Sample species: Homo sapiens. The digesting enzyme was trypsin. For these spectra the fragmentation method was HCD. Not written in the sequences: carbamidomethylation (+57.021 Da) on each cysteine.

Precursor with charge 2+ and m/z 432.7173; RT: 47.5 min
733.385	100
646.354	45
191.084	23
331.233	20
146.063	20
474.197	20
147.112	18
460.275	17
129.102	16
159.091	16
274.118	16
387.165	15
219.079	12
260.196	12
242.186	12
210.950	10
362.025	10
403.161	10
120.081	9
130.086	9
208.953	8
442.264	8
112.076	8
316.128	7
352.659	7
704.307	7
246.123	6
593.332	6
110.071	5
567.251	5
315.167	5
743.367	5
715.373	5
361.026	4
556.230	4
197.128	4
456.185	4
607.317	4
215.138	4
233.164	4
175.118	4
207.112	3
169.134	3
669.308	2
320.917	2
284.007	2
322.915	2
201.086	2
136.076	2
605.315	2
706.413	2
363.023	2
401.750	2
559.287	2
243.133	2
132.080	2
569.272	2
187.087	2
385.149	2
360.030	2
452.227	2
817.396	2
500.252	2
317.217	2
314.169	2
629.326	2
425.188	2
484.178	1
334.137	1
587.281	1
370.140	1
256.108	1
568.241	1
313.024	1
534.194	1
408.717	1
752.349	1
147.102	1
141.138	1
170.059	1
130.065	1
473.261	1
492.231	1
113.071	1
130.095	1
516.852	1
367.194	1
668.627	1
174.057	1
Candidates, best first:
1. MSWEALK | 0.99
Formula: C39H61N9O11S
Theoretical neutral mass: 863.4211 Da
Error: -1.2 ppm
Protein match: Pre-mRNA-splicing factor CWC22 homolog (CWC22, Q9HCG8)
Position in protein: 157-163
Neutral mass: 863.420 Da
Order taken from the database: none
Annotated peaks: {"y1": 147.11, "y2": 260.20, "y3": 331.23, "y4": 460.28, "y5": 646.35, "y6": 733.39, "y6^2": 367.19, "b2": 219.08, "b4": 534.19, "y1-H2O": 129.10, "y1-NH3": 130.09, "y2-H2O": 242.19, "y4-H2O": 442.26, "y5-NH3": 629.33, "y5-NH3^2": 315.17, "y6-H2O": 715.37, "a2": 191.08, "int. EA": 201.09, "int. SW-CO": 246.12, "int. SW-H2O": 256.11, "int. SW": 274.12, "int. EAL": 314.17, "int. WE": 316.13, "int. SWE-H2O": 385.15, "int. WEA": 387.17, "int. SWE": 403.16, "int. SWEA": 474.20, "int. WEAL": 500.25, "immonium W": 159.09}